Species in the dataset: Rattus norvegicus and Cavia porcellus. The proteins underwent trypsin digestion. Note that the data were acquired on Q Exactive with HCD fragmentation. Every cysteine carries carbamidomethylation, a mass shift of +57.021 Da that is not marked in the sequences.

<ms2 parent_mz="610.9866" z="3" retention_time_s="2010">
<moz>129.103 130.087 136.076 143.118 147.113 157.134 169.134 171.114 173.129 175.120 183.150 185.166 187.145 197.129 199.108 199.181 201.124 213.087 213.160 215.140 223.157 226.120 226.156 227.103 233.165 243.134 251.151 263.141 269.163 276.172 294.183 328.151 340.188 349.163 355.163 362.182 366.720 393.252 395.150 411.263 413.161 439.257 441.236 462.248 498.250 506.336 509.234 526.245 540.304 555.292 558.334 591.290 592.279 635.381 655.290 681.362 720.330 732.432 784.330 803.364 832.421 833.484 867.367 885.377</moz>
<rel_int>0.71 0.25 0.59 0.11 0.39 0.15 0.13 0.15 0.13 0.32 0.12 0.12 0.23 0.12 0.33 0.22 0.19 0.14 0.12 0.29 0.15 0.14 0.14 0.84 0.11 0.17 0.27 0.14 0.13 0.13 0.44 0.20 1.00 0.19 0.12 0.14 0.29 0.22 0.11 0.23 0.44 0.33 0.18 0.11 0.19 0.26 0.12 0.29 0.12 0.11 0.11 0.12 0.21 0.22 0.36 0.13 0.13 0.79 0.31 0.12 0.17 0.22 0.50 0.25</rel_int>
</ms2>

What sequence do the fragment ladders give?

The precursor appears at m/z 610.9866 with charge 3+; its neutral mass is 1829.938 Da.

We read the y series from the C-terminus, starting from water plus a proton (19.018):
y1 147.113: +128.095 = K
y2 294.183: +147.070 = F
y3 393.252: +99.069 = V
y4 506.336: +113.084 = L/I
y5 635.381: +129.045 = E
y6 732.432: +97.051 = P
y7 833.484: +101.052 = T
MH+ - last y ion: 997.46 = residues not identified by this step

b ladder from the N-terminus, baseline proton = 1.007:
b? 413.161: +412.154 = residues not identified by this step
b? 526.245: +113.084 = L/I
b? 655.290: +129.045 = E
b? 784.330: +129.040 = E
b? 885.377: +101.047 = T

b 885.377 plus y 833.484 differs from the neutral mass plus two protons by 113.09 = L/I

Reading, N- to C-terminus: [gap 412.154]LEETLTPELVFK (unresolved stretches are given as masses). Read L as L or I.

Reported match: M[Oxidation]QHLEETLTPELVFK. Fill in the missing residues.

Gap 412.154 -> M[Oxidation]QH (412.153)
Calculated mass 1829.923 Da; observed 1829.938 Da.

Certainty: confident, 99%
Explained peaks:
y1+: 147.113
y2+: 294.183
y3+: 393.252
y3++: 197.129
y4+: 506.336
y5+: 635.381
y6+: 732.432
y6++: 366.720
y7+: 833.484
b3+: 413.161
b4+: 526.245
b5+: 655.290
b5++: 328.151
b6+: 784.330
b7+: 885.377
y1-H2O+: 129.103
y1-NH3+: 130.087
y2-H2O+: 276.172
b3-CH4SO+: 349.163
b3-H2O+: 395.150
b4-CH4SO+: 462.248
b5-CH4SO+: 591.290
b6-CH4SO+: 720.330
b7-H2O+: 867.367
a4+: 498.250
PEL internal: 340.188
PELV internal: 439.257
LTPE internal: 441.236
HLEE internal: 509.234